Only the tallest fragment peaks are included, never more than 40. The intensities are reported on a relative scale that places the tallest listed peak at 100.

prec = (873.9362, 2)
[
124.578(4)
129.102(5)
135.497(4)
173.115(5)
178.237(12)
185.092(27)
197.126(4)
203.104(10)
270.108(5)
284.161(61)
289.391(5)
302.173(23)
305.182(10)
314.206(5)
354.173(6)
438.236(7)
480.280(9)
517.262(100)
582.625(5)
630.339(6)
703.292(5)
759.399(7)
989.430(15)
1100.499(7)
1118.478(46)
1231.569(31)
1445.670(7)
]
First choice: TTVLTIEDDELPDGTK
Estimated confidence: confident
Formula: C74H123N17O31; Calculated monoisotopic mass: 1745.8571 Da; Explained intensity: 82%; Bond coverage: 9 of 15; Protein: Microtubule-associated protein futsch-like (LOC113493773, A0A7E5VH64); Species: Trichoplusia ni; Stretches of unproven order: L4-T5, P12-D13, G14-K16
Annotated peaks: 305.182 -> y3, 517.262 -> y5, 630.339 -> y6, 759.399 -> y7, 989.430 -> y9, 1118.478 -> y10, 1231.569 -> y11, 203.104 -> b2, 302.173 -> b3, 129.102 -> y1-H2O, 185.092 -> b2-H2O, 284.161 -> b3-H2O, 270.108 -> int(PDG), 314.206 -> int(TVL)

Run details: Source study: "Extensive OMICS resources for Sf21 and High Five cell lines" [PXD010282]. Species in the dataset: Spodoptera frugiperda and Trichoplusia ni. Experimental condition: strain: High Five; material: cells; extract: tryptic peptides, high pH reversed-phase prefractionated; method: MaxQuant Andromeda peak list, HCD FTMS. Enzyme: trypsin. Fragments with a clear isotope pattern were recalculated as singly charged ions.